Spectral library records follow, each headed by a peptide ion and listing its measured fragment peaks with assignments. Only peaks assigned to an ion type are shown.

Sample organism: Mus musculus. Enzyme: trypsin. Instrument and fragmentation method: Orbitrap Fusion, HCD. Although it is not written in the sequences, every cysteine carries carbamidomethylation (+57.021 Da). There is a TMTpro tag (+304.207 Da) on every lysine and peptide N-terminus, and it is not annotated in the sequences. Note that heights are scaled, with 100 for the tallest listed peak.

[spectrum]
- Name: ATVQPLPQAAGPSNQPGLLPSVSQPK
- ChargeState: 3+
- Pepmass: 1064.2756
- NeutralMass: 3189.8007
|m/e|height %|annotation|
|---|---|---|
|155.081|13|internal-GP|
|226.119|13|internal-QP|
|268.166|18|internal-PGL|
|297.156|13|internal-PQA|
|305.215|13|cleaved tag|
|368.195|11|internal-PQAA|
|376.253|13|b1|
|381.250|11|internal-PGLL|
|451.321|39|y1|
|477.301|15|b2|
|548.375|100|y2|
|576.370|28|b3|
|580.362|10|y8(2+)|
|658.423|9|y3-18|
|704.430|74|b4|
|763.466|21|y4|
|801.477|8|b5|
|914.565|68|b6|
|1046.620|63|y7|
|1159.706|9|y8|
|1210.710|14|b9|
|1281.746|17|b10|
|1329.798|9|y10|
|1426.868|16|y11|
Estimated confidence: 99%

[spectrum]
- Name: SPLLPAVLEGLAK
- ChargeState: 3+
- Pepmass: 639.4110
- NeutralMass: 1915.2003
|m/e|height %|annotation|
|---|---|---|
|141.102|5|internal-PA-28|
|169.097|24|internal-PA|
|183.149|6|internal-PL-28|
|211.145|5|internal-PL|
|243.135|6|internal-LE|
|268.166|19|internal-PAV|
|300.156|6|internal-LEG|
|305.215|5|cleaved tag|
|381.251|4|internal-LPAV|
|392.248|12|b1|
|451.322|42|y1|
|510.296|2|internal-PAVLE|
|522.359|38|y2|
|574.393|4|a3|
|601.381|4|y9(2+)|
|602.386|35|b3|
|635.444|6|y3|
|687.475|5|a4|
|692.464|23|y4|
|714.467|6|y11(2+)|
|715.469|100|b4|
|803.493|4|y5-18|
|804.482|3|y5-17|
|821.505|10|y5|
|883.560|27|b6|
|934.586|4|y6|
|954.627|2|a7|
|982.627|12|b7|
Estimated confidence: 99%